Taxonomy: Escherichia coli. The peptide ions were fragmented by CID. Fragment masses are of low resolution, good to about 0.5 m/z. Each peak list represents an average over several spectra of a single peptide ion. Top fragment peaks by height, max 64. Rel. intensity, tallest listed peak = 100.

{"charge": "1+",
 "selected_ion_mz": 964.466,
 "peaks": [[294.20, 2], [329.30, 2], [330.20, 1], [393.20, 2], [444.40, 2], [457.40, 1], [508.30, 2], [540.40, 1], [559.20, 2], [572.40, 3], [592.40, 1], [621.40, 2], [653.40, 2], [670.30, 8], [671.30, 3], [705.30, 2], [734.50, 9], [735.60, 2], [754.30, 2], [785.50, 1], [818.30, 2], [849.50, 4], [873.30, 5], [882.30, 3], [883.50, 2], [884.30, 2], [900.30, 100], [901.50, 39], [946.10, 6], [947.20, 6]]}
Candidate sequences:
- DDIIDVM[+15.9949]K (99%)
Molecular formula: C40H69N9O16S
Matched intensity: 9%
Protein: DNA-directed RNA polymerase subunit beta (rpoB, P0A8V2)
Location: 423-430
Peak labels: [(294.20, "y2"), (508.30, "y4"), (734.50, "y6"), (735.60, "y6 M+1"), (849.50, "y7")]